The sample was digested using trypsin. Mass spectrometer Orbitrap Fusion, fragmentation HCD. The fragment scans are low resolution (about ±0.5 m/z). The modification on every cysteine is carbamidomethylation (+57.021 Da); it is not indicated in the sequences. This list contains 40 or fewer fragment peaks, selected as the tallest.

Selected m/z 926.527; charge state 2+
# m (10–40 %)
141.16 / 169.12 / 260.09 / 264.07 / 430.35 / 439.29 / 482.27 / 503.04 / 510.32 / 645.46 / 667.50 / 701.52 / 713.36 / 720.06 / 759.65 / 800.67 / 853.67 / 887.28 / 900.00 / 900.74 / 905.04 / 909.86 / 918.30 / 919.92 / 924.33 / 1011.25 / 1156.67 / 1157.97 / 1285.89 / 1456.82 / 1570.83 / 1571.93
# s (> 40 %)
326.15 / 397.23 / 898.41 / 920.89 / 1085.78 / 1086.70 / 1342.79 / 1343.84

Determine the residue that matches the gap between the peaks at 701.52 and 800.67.
It works out to 99.15, which fits valine (V) (residue mass 99.07).

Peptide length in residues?
19 residues long.

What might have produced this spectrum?
APIDIGEAGDIVSIAGLLK
Confidence: very strong

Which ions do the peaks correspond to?
b(4) = 397.23; y(11) = 1085.78; y(14) = 1342.79; y(11) M+1 = 1086.70; b(2) = 169.12; y(7) = 701.52; y(13) = 1285.89; y(4) = 430.35; a(2) = 141.16; y(2) = 260.09; y(8) = 800.67; y(16) = 1570.83; a(5) = 482.27; b(5) = 510.32; y(12) = 1156.67

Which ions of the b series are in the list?
b2, b4 and b5.